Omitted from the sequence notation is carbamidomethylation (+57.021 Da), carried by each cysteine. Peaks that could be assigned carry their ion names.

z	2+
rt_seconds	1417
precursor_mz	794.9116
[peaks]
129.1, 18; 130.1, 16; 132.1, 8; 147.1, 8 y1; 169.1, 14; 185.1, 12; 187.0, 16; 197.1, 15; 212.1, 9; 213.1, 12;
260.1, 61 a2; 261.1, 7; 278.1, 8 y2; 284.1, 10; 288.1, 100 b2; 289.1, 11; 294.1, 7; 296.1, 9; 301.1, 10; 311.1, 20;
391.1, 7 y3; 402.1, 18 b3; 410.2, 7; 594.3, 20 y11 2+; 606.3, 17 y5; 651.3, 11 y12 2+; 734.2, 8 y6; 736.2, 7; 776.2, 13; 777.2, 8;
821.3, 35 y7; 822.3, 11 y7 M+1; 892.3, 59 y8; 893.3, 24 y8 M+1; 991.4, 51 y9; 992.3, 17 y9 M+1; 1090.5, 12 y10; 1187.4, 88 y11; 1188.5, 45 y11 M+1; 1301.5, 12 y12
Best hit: TWNPVVASQSQLMK
Confidence: 0.99
Formula: C70H113N19O21S
Error: +0.5 ppm
Bond coverage: 11 of 13
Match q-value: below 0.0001
Precursor neutral mass: 1587.809 Da

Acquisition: The study covers Drosophila melanogaster and Homo sapiens. Recorded for this sample: strain: S2. Proteins were cut into peptides with trypsin. The spectra were recorded on Orbitrap Fusion. Fragment tolerance: 0.5 m/z.